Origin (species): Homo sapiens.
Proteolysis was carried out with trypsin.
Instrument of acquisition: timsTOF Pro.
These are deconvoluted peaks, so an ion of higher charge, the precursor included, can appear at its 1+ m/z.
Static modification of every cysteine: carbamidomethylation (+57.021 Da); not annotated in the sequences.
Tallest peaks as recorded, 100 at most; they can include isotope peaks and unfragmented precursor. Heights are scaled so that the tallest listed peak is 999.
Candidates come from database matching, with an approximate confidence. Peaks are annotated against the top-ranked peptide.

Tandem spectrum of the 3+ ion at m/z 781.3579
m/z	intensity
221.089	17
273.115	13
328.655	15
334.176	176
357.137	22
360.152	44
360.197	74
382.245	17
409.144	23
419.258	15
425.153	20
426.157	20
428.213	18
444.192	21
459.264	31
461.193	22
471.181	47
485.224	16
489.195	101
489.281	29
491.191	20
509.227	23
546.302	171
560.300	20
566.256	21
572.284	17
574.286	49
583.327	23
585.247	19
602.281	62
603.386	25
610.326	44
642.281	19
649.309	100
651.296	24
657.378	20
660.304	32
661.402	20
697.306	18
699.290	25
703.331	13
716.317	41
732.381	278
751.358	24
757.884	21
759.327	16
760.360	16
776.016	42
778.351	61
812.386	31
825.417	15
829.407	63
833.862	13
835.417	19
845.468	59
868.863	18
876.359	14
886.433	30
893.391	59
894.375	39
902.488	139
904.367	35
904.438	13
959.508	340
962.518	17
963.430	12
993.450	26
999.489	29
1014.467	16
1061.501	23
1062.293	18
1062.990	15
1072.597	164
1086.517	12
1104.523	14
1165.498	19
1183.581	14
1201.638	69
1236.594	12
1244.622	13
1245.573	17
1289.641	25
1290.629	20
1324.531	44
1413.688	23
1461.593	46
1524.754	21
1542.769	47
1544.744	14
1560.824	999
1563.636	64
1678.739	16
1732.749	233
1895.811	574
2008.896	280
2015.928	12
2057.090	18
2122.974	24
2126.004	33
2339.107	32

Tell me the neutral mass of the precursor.
The neutral mass is 2341.052 Da, from (m/z − 1.00728) × 3.

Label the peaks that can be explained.
489.281 [y4], 649.309 [y5 +C], 778.351 [y6 +E], 893.391 [y7 +D], 1324.531 [y11], 1461.593 [y12 +H], 1732.749 [y15 +GIT], 1895.811 [y16 +Y], 2008.896 [y17 +L], 1061.501 [y18 2+ +L], 334.176 [b3 +GYL], 610.326 [b5 +LY], 876.359 [y7-NH3]

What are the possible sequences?
GYLLYGITHCGDVDECSINR [confident]